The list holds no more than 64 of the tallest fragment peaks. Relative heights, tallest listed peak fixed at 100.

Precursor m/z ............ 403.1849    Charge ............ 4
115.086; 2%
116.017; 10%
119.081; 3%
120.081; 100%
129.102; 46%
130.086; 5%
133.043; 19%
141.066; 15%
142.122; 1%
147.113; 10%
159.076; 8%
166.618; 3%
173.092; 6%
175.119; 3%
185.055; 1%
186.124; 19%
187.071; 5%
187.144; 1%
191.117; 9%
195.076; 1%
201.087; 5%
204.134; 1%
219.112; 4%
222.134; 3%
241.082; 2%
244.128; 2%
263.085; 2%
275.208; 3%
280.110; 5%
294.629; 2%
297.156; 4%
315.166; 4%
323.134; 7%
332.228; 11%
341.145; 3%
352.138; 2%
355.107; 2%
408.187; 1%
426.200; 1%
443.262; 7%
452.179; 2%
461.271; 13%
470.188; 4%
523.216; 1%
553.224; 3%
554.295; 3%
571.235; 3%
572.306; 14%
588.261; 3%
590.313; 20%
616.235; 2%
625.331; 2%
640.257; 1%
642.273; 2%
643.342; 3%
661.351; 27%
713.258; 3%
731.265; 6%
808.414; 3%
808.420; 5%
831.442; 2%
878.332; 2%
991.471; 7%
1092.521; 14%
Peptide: ADD[Dehydrated]KETC[Carbamidomethyl]FAEEGKK
Confidence in the match: about even, 60%
Other candidates: ADDKE[Dehydrated]TC[Carbamidomethyl]FAEEGKK (less likely, 15%); ADDKET[Dehydrated]C[Carbamidomethyl]FAEEGKK (less likely, 10%); AD[Dehydrated]DKETC[Carbamidomethyl]FAEEGKK (less likely, 5%)
The site of the modification is ambiguous.
Protein's organism: Homo sapiens
Precursor neutral mass: 1608.710 Da
Fragment ions under the best match: 147.113: y1+, 275.208: y2+, 332.228: y3+, 166.618: y3++, 461.271: y4+, 590.313: y5+, 661.351: y6+, 808.420: y7+, 187.071: b2+, 642.273: b6+, 129.102: y1-H2O+, 130.086: y1-NH3+, 443.262: y4-H2O+, 222.134: y4-H2O++, 572.306: y5-H2O+, 643.342: y6-H2O+, 523.216: b5-H2O+, 159.076: a2+, 173.092: int(AE-CO), 186.124: int(GK), 191.117: int(FA-CO), 201.087: int(AE), 219.112: int(FA), 297.156: int(EGK-H2O), 315.166: int(EGK), 341.145: int(DD[Dehydrated]K), 470.188: int(DD[Dehydrated]KE), 120.081: immonium F, 133.043: immonium C(cam)

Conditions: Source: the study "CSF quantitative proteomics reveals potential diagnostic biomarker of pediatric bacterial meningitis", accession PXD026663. Species sampled: Homo sapiens. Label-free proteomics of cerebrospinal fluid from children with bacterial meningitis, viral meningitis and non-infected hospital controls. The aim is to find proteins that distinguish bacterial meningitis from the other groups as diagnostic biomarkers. Sample details: material: cerebrospinal fluid. Peptides were produced with trypsin as the protease. The mass spectrometer was Q Exactive. The software merged each recognised isotope cluster into one peak at charge 1.